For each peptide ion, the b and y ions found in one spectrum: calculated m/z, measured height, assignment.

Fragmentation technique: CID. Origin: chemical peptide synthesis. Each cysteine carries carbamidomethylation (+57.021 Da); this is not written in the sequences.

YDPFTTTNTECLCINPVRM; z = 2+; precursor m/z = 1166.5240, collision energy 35
405.228	3	y3
502.281	25	y4
523.219	7	b4
616.324	26	y5
624.266	13	b5
646.301	3	y10^2+
696.825	3	y11^2+
725.314	8	b6
729.408	17	y6
804.371	6	y13^2+
826.362	7	b7
854.894	3	y14^2+
889.438	28	y7
905.418	12	y15^2+
940.405	18	b8
1002.522	10	y8
1027.479	100	y17^2+
1041.452	11	b9
1091.998	35	b18^2+
1291.596	9	y10
1330.526	6	b11
1392.643	9	y11
1443.610	6	b12
1506.686	14	y12
1603.640	4	b13
1607.734	14	y13
1708.781	8	y14
1716.724	9	b14
1809.829	4	y15
1830.767	12	b15
1956.898	7	y16

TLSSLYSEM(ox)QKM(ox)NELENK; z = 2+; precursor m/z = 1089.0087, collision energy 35
389.203	46	b4
390.198	48	y3
502.287	39	b5
503.282	55	y4
575.282	6	y9^2+
632.325	100	y5
642.811	12	b11^2+
665.350	19	b6
713.321	15	y11^2+
716.328	21	b12^2+
746.368	51	y6
752.383	14	b7
756.837	11	y12^2+
773.350	8	b13^2+
837.871	18	b14^2+
838.369	24	y13^2+
881.425	26	b8
893.403	72	y7
894.413	35	b15^2+
894.911	35	y14^2+
938.427	31	y15^2+
981.943	100	y16^2+
1015.956	27	b17^2+
1021.498	66	y8
1028.460	29	b9
1038.485	4	y17^2+
1149.557	19	y9
1156.519	11	b10
1284.614	25	b11
1296.592	32	y10
1425.635	24	y11
1431.649	25	b12
1512.667	69	y12
1545.692	22	b13
1674.735	32	b14
1675.730	30	y13
1787.819	26	b15
1788.814	20	y14
1916.862	28	b16

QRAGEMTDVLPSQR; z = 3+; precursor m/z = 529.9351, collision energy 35
152.092	1	y2^2+
175.119	1	y1
195.608	1	y3^2+
207.116	1	b4^2+
244.135	12	y4^2+
285.167	1	b2
300.677	6	y5^2+
303.178	1	y2
337.158	1	b6^2+
350.211	2	y6^2+
356.204	1	b3
387.682	3	b7^2+
390.210	3	y3
407.725	1	y7^2+
413.226	1	b4
445.195	10	b8^2+
458.248	3	y8^2+
487.262	89	y4
494.729	45	b9^2+
523.769	2	y9^2+
542.268	26	b5
551.271	100	b10^2+
588.290	1	y10^2+
599.798	2	b11^2+
600.346	24	y5
616.801	6	y11^2+
643.314	1	b12^2+
652.319	1	y12^2+
673.309	4	b6
699.415	4	y6
707.343	2	b13^2+
730.370	2	y13^2+
774.356	1	b7
814.442	3	y7
889.383	3	b8
915.489	1	y8
988.452	5	b9
1101.536	4	b10

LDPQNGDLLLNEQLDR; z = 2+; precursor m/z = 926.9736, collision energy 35
290.146	1	y2
403.230	1	y3
454.230	1	b4
531.289	2	y4
568.273	1	b5
625.294	1	b6
643.341	1	y11^2+
660.331	2	y5
700.362	1	y12^2+
740.321	2	b7
764.392	1	y13^2+
774.374	9	y6
812.918	100	y14^2+
853.405	4	b8
870.432	2	y15^2+
887.458	9	y7
966.489	5	b9
1000.542	6	y8
1079.573	5	b10
1113.626	4	y9
1193.616	1	b11
1228.653	1	y10
1285.675	3	y11
1322.659	1	b12
1399.718	3	y12
1450.717	1	b13
1527.776	1	y13
1563.801	1	b14
1624.829	1	y14
1678.828	1	b15

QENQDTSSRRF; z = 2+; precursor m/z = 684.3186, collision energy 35
258.108	3	b2
322.187	8	y2
372.151	12	b3
377.204	38	y6^2+
434.717	2	y7^2+
478.288	1	y3
498.746	4	y8^2+
500.210	4	b4
555.768	100	y9^2+
565.320	1	y4
615.237	31	b5
620.289	7	y10^2+
652.353	11	y5
716.285	2	b6
753.400	99	y6
868.427	5	y7
1046.450	2	b9

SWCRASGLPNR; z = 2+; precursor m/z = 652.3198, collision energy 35
274.119	2	b2
289.162	1	y2
322.180	1	y6^2+
331.147	6	b5^2+
386.215	9	y3
403.174	1	b7^2+
434.149	1	b3
435.749	2	y8^2+
499.299	3	y4
515.764	5	y9^2+
556.320	7	y5
565.264	6	b10^2+
590.250	7	b4
608.804	4	y10^2+
643.352	100	y6
661.287	15	b5
714.389	13	y7
748.320	2	b6
805.341	3	b7
870.490	1	y8
918.425	22	b8
1015.478	1	b9
1030.521	1	y9
1129.521	9	b10

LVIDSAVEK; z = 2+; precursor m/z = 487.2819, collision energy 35
147.113	1	y1
213.160	30	b2
276.155	1	y2
324.664	1	y6^2+
326.244	3	b3
375.224	1	y3
381.206	5	y7^2+
430.740	1	y8^2+
441.271	2	b4
446.261	1	y4
528.303	1	b5
533.293	3	y5
599.340	1	b6
648.320	14	y6
698.408	1	b7
761.404	100	y7
827.451	1	b8
860.472	2	y8

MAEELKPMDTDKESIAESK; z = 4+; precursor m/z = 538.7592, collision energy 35
203.085	4	b2
234.145	4	y2
274.158	1	y5^2+
332.127	1	b3
336.173	1	y9^3+
351.678	1	b6^2+
363.187	1	y3
382.195	1	y7^2+
400.205	1	b7^2+
408.198	2	y11^3+
434.225	2	y4
446.243	3	y8^2+
461.170	2	b4
463.884	1	b12^3+
465.725	1	b8^2+
484.229	6	y13^3+
523.238	2	b9^2+
526.927	20	y14^3+
547.309	1	y5
554.280	5	y10^2+
564.622	7	y15^3+
574.254	2	b5
597.283	1	b16^3+
607.636	8	y16^3+
611.794	1	y11^2+
631.276	2	b11^2+
634.341	2	y6
640.297	5	b17^3+
650.651	74	y17^3+
669.308	2	b18^3+
674.330	100	y18^3+
677.314	1	y12^2+
695.323	1	b12^2+
702.349	4	b6
725.840	10	y13^2+
759.844	1	b13^2+
763.383	1	y7
789.888	1	y14^2+
799.402	1	b7
803.360	1	b14^2+
846.430	1	y15^2+
859.902	2	b15^2+
891.478	1	y8
895.421	2	b16^2+
910.951	1	y16^2+
930.442	1	b8
959.942	1	b17^2+
975.472	1	y17^2+
1003.458	1	b18^2+
1006.505	1	y9
1045.469	1	b9
1146.517	1	b10
1222.580	1	y11
1261.544	1	b11

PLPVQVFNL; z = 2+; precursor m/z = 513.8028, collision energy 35
211.144	1	b2
246.145	5	y2
308.197	1	b3
393.213	65	y3
407.265	4	b4
492.282	24	y4
535.324	8	b5
620.340	5	y5
634.392	100	b6
719.409	1	y6
781.461	11	b7
816.461	1	y7
895.504	6	b8

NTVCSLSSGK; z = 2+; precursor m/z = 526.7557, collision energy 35
204.134	1	y2
216.098	32	b2
246.145	1	y5^2+
291.166	8	y3
315.166	18	b3
369.676	2	y7^2+
378.198	14	y4
419.210	14	y8^2+
469.734	9	y9^2+
475.197	7	b4
491.282	4	y5
562.229	1	b5
578.314	17	y6
675.313	4	b6
738.345	100	y7
762.345	3	b7
837.413	81	y8
849.377	1	b8
906.399	3	b9
938.461	1	y9